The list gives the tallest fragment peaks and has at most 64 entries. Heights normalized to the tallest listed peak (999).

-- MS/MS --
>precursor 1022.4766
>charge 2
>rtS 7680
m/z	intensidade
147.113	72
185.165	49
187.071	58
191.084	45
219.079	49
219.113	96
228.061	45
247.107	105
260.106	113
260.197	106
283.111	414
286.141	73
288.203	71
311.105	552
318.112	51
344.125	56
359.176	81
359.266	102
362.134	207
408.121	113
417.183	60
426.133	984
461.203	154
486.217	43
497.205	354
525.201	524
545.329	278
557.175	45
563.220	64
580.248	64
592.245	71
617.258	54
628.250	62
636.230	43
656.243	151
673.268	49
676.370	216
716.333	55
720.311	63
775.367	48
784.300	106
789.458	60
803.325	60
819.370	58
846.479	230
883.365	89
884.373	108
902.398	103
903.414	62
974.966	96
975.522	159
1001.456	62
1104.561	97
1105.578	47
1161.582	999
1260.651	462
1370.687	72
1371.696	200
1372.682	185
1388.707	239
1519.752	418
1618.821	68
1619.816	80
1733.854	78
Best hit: M(ox)YDVMQVGEEGLMGEVIK
Est. probability: 99%
Next best: none
Modified residues: oxidation on M1
Formula: C87H142N20O30S3
Explained intensity: 81%
Bonds covered: 15 of 17
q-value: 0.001
Protein match: A-type ATP synthase subunit A (atpA, R9T7U9)
Precursor neutral mass: 2042.939 Da
Residues the ladder does not order: M1-Y2, G14-E15
Peak labels: 147.113: y1; 187.071: int GE; 247.107: b2-CH4SO; 260.106: int MQ; 260.197: y2; 283.111: a2; 286.141: int VGE; 311.105: b2; 318.112: int MGE; 359.176: int VMQ; 359.266: y3; 362.134: b3-CH4SO; 408.121: b3-H2O; 417.183: int MGEV; 426.133: b3; 461.203: b4-CH4SO; 497.205: a4; 525.201: b4; 545.329: y5; 592.245: b5-CH4SO; 628.250: a5; 656.243: b5; 676.370: y6; 784.300: b6; 789.458: y7; 819.370: b7-CH4SO; 846.479: y8; 883.365: b7; 975.522: y9; 1104.561: y10; 1161.582: y11; 1260.651: y12; 1370.687: y13-H2O; 1388.707: y13; 1519.752: y14; 1618.821: y15; 1619.816: y15 M+1; 1733.854: y16

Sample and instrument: Anaerobic 10-day cultures pelleted; PreOmics iST kit lysis, sonication, Trypsin/LysC digestion; 100 µg loaded. Label-free DDA on Q Exactive with nano- or micro-flow C18 LC, positive mode, HCD top-12/top-10. Experimental condition: organism: Methanomassiliicoccus luminyensis; strain: DSM 25720; material: cells; extract: whole cell extract; time: 10 days growth. The protein sample was treated with trypsin for digestion. Spectra from Q Exactive, fragmentation method HCD.